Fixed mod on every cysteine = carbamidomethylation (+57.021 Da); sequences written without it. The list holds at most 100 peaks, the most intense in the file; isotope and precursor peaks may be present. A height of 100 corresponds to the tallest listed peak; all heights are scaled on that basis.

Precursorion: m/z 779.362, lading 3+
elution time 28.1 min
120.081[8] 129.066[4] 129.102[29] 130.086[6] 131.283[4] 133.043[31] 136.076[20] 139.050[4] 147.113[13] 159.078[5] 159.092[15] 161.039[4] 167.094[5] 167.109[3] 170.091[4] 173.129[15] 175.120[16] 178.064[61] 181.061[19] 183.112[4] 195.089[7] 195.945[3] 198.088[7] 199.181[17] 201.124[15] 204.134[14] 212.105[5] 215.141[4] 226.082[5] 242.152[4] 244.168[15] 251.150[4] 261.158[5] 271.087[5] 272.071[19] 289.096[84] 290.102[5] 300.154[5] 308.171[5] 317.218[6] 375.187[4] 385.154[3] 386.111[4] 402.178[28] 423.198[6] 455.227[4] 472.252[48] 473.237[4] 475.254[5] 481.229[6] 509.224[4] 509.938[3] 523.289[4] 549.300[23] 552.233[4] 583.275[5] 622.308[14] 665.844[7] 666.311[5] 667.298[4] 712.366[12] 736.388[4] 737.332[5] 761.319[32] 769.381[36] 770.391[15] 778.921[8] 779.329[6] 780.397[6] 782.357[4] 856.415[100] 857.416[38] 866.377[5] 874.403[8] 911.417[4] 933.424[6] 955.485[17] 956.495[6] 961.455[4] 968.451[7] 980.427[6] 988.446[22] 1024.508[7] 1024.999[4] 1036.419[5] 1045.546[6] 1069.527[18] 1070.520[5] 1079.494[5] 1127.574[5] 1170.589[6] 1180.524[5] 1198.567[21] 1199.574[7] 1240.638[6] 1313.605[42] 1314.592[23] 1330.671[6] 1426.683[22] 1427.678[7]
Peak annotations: 175.120 (y1), 549.300 (y5), 712.366 (y6), 769.381 (y7), 856.415 (y8), 955.485 (y9), 1069.527 (y10), 1198.567 (y11), 1313.605 (y12), 1426.683 (y13), 1024.508 (y19++), 289.096 (b2), 402.178 (b3), 271.087 (b2-H2O), 272.071 (b2-NH3), 385.154 (b3-NH3), 133.043 (a1), 129.066 (int AG), 167.094 (int GH-CO), 173.129 (int SL-CO), 183.112 (int SL-H2O), 195.089 (int GH), 201.124 (int SL), 242.152 (int QI), 251.150 (int HL), 308.171 (int GHL), 375.187 (int SSSL), 423.198 (int GHLD), 136.076 (Imm-Y), 159.092 (Imm-W), 290.102 (b2 M+1), 770.391 (y7 M+1), 857.416 (y8 M+1), 956.495 (y9 M+1), 1199.574 (y11 M+1), 1427.678 (y13 M+1)
Top hit: CQIAGWGHLDENVSGYSSSLR
Match confidence: 99%
Lower-ranked matches: none
Formula: C99H150N30O34S | Monoisotopic mass: 2335.0651 Da | Explained intensity: 54% | Source protein: Hepatocyte growth factor activator serine protease (HGFAC, Q04756) | Species: Homo sapiens | Observed mass: 2335.064 Da | Order not shown by the fragments: C1-Q2, A4-H8, S17-L20

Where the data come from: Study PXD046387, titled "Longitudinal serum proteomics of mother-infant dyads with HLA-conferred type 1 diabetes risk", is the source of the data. The sample was taken from Homo sapiens. Sample details: material: serum; clinical group: HLA-conferred type 1 diabetes risk. The peptides result from digestion with trypsin. Data were collected with HCD fragmentation on Q Exactive HF.